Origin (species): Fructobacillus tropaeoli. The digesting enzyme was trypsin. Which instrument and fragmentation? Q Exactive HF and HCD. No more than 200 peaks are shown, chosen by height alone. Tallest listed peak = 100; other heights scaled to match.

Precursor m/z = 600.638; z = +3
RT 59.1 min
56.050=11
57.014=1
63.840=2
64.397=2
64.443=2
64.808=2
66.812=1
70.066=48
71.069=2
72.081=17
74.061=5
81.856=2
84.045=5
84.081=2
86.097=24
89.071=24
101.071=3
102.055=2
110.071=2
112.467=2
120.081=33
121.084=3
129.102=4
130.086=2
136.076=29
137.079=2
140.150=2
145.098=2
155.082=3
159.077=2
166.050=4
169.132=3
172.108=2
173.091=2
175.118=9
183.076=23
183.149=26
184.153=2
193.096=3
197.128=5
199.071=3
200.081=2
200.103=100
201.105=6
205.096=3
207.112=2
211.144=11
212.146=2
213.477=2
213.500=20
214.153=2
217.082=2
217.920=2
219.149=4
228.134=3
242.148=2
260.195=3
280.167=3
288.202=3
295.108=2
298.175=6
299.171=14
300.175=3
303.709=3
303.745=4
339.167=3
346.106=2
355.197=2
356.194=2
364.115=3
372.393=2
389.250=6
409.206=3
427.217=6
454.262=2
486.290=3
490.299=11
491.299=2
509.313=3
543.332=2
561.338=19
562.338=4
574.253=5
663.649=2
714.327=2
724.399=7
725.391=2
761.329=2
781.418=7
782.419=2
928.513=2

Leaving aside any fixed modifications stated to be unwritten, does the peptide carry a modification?
Yes, list oxidation on M8.

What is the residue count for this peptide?
Residues: 16.

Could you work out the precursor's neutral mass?
The value is 1798.892 Da, the product of (m/z − 1.00728) and 3.

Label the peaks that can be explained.
y1 175.118, y2 288.202, y3 389.250, y4 490.299, y5 561.338, y6 724.399, y7 781.418, b2 200.103, b3 299.171, b5 509.313, b7 725.391, b2-NH3 183.076, a2 172.108, AT-CO internal 145.098, AT-H2O internal 155.082, VP-CO internal 169.132, AT internal 173.091, PL-CO internal 183.149, VP internal 197.128, SE-H2O internal 199.071, FG internal 205.096, PL internal 211.144, SE internal 217.082, QV internal 228.134, PLS-H2O internal 280.167, M[Oxidation]F internal 295.108, PLS internal 298.175, SEM[Oxidation]-H2O internal 346.106, SEM[Oxidation] internal 364.115, PLSE internal 427.217, PLSEM[Oxidation] internal 574.253, immonium P 70.066, immonium V 72.081, immonium T 74.061, immonium E-H2O 84.045, immonium L/I 86.097, immonium Q 101.071, immonium E 102.055, immonium F 120.081, immonium Y 136.076, immonium P 13C 71.069, immonium F 13C 121.084, immonium Y 13C 137.079, PL-CO internal 13C 184.153, b2 13C 201.105, PL internal 13C 212.146, b3 13C 300.175, y4 13C 491.299, y5 13C 562.338, y7 13C 782.419

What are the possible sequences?
AQVPLSEM[Oxidation]FGYATTLR [99%]

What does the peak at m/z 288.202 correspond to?
For m/z 288.202, the assignment is y2: the last 2 residues (LR), charge 1+.